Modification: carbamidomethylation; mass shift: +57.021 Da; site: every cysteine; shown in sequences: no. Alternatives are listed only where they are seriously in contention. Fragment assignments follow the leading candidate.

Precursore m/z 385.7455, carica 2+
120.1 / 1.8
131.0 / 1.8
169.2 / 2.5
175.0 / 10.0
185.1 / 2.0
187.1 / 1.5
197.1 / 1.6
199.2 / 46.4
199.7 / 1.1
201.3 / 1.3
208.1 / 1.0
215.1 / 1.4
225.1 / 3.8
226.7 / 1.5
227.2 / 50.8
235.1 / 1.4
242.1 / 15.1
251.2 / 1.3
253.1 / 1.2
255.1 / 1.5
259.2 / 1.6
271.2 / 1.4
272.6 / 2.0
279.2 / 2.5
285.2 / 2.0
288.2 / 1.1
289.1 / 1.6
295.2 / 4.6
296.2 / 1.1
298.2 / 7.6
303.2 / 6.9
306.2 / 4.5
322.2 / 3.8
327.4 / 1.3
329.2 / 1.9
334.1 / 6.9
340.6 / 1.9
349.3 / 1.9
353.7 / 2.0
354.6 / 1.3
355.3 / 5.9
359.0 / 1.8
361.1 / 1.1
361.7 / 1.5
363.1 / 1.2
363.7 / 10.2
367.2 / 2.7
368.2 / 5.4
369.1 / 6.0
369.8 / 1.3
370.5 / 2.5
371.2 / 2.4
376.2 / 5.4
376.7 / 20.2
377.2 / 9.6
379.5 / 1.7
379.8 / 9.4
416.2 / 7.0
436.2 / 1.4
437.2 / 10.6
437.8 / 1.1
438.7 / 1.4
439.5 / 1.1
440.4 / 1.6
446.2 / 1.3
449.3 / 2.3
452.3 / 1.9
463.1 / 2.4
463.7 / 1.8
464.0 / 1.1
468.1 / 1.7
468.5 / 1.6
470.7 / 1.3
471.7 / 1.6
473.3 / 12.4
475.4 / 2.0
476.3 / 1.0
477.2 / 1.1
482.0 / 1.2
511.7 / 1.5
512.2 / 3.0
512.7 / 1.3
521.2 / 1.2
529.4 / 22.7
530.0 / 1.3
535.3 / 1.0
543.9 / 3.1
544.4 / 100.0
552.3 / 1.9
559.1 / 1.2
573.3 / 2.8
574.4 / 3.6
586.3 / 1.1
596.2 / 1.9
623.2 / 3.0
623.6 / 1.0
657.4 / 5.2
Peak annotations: y1 +R at 175.0; y2 +Q at 303.2; y3 +L at 416.2; y4 +G at 473.3; y5 +A at 544.4; y5++ at 272.6; y6 +L at 657.4; b2 +LL at 227.2; b3 +A at 298.2; b4 +G at 355.3; a2 at 199.2; precursor-H2O++ at 376.7
Call: LLAGLQR
Chance of being right: 0.95
Other possibilities: nothing close
Monoisotopic mass: 769.4810 Da; Explained intensity: 54%; Cleavages seen: 6 of 6; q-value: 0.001; Measured neutral mass: 769.476 Da

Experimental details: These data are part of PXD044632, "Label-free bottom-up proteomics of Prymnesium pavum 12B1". Species: Prymnesium parvum. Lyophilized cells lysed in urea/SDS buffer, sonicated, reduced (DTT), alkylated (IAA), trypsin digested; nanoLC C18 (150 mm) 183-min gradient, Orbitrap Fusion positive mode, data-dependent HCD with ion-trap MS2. Sample conditions: strain: 12B1; material: lyophilized cell pellet; extract: tryptic peptides (urea/SDS lysate). Proteolysis: trypsin. How were the spectra acquired? On Orbitrap Fusion, using CID. The fragment scans are low resolution (about ±0.5 m/z).